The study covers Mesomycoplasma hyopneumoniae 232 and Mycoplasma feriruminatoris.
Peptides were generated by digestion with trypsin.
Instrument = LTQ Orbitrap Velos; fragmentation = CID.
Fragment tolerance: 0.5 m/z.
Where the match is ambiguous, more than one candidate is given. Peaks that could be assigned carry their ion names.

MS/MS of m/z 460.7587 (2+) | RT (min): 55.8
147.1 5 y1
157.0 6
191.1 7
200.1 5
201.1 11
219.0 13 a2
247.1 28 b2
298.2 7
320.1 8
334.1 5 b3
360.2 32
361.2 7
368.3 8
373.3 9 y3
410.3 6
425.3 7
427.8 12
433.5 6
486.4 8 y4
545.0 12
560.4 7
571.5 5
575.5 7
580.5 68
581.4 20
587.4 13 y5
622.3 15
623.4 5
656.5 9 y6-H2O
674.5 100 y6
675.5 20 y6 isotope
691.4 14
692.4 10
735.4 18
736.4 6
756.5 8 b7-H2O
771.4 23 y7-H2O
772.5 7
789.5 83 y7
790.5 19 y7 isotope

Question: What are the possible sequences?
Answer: MDSTILIK
Confidence: secure, 99%
Could also be: none found

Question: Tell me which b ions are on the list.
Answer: b2 and b3.

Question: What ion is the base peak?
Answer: m/z 674.5 is identified as y6, representing the last 6 residues (STILIK), charge 1+.

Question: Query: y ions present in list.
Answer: y1, y3, y4, y5, y6 and y7.

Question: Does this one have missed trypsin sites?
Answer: None present.